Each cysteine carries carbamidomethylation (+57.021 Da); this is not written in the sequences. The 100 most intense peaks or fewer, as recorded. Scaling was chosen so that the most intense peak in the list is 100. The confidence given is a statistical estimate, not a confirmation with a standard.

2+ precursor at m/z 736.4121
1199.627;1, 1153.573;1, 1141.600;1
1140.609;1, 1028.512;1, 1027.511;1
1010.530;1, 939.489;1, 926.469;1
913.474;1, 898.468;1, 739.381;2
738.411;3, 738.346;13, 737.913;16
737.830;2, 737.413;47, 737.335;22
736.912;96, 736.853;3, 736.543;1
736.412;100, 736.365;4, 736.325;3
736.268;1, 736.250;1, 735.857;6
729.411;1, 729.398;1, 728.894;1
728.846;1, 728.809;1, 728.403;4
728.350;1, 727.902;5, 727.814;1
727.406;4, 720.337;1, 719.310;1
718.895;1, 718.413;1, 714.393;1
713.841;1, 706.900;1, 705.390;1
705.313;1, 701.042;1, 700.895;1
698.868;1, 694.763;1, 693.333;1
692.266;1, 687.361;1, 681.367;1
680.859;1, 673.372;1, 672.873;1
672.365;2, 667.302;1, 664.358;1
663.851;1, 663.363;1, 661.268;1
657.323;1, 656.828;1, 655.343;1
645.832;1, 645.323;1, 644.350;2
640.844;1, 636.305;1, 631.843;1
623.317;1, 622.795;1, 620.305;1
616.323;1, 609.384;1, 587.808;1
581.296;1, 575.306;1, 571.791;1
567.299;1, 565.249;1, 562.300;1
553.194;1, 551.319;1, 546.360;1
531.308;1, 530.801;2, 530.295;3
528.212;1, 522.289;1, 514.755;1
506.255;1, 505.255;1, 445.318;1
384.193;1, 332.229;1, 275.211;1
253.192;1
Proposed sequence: ALIDNRNETIGKK
Confidence: 99%
Formula: C62H110N20O21
Precursor mass error: -3.9 ppm
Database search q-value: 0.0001
Observed mass: 1470.810 Da
What each peak is:
275.211	y2
332.229	y3
445.318	y4
546.360	y5
530.295	y9^2
587.808	y10^2
644.350	y11^2
700.895	y12^2
926.469	b8
1027.511	b9
1140.609	b10
663.363	b12^2
505.255	b9-18^2
562.300	b10-17^2
898.468	a8
727.406	precursor-18^2
727.902	precursor-17^2
736.412	precursor^2
530.801	y9^2 M+1
728.403	precursor-17^2 M+1
736.912	precursor^2 M+1
737.413	precursor^2 M+2
737.913	precursor^2 M+3
1028.512	b9 M+1

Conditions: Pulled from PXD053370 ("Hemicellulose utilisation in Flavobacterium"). The specimen is from Flavobacterium sp. F52. Sample conditions: strain: DSM2064 (UW101); material: whole cells; medium: minimal A medium with xyloglucan. Protease for the digest: trypsin. MS used: Orbitrap Fusion.